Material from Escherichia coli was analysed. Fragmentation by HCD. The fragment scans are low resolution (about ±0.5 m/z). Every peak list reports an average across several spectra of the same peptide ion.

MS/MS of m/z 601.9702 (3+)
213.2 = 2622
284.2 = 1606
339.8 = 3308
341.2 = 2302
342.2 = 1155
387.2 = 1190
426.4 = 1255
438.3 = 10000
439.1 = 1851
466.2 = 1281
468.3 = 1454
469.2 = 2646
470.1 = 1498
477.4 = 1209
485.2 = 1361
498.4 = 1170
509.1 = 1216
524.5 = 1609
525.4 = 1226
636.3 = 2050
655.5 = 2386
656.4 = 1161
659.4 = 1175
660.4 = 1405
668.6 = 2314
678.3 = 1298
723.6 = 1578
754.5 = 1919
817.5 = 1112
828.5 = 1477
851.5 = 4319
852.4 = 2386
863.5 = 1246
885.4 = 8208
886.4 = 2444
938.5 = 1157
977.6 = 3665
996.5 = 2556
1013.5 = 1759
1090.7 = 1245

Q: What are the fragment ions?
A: 341.2 b3, 387.2 y3, 426.4 y7²⁺, 468.3 b9-H2O²⁺, 469.2 b4, 477.4 b9²⁺, 524.5 y4, 655.5 y5, 656.4 y5 M+1, 659.4 y12-H2O²⁺, 668.6 y12²⁺, 754.5 y6, 851.5 y7, 852.4 y7 M+1, 938.5 y8

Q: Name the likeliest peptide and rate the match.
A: PGWQPDANSPVMHLVR
ID confidence: secure, 99%

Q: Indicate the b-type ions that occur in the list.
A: b3, b4 and b9.

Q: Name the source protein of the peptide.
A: Cytosol non-specific dipeptidase (pepD, P15288), residues 397 to 412.

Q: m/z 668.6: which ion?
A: That peak, m/z 668.6, is y12²⁺: the last 12 residues (PDANSPVMHLVR), charge 2+.